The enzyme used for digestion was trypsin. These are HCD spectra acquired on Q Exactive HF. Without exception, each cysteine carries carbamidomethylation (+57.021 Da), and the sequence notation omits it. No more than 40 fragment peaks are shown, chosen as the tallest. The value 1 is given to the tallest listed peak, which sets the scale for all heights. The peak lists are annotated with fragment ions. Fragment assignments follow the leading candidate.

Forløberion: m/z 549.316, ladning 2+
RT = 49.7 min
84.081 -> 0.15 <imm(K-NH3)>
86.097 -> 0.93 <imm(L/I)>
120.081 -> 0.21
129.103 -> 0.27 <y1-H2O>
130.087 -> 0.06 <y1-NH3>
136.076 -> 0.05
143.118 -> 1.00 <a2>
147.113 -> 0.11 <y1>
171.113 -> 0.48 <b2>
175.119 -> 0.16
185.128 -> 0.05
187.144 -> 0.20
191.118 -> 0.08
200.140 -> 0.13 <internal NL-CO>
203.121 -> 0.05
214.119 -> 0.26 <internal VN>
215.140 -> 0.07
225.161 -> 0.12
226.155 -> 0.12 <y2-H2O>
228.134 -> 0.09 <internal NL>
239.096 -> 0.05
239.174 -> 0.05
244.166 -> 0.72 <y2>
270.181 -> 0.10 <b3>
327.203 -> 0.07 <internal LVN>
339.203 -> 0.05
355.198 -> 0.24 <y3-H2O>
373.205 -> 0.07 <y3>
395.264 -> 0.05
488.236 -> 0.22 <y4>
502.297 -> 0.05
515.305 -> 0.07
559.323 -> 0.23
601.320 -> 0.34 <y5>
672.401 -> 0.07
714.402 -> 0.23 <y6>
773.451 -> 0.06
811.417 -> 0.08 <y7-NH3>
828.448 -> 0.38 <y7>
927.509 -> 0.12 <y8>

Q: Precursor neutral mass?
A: 1096.617 Da; that is (m/z − 1.00728) times 2.

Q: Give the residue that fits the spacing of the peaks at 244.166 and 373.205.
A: The residue matching the gap of 129.039 is glutamate (E), residue mass 129.043.

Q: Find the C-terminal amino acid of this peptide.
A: K (lysine).

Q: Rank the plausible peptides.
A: GLVNLLDEPK (confidence 99%)

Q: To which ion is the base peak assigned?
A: The ion a2 accounts for m/z 143.118: the first 2 residues (GL), charge 1+, minus CO.

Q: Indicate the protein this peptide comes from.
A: Tryptophan--tRNA ligase (trpS, A0ABY6IDD5), residues 209 to 218.

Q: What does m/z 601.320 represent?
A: m/z 601.320 is identified as y5, representing the last 5 residues (LDEPK), charge 1+.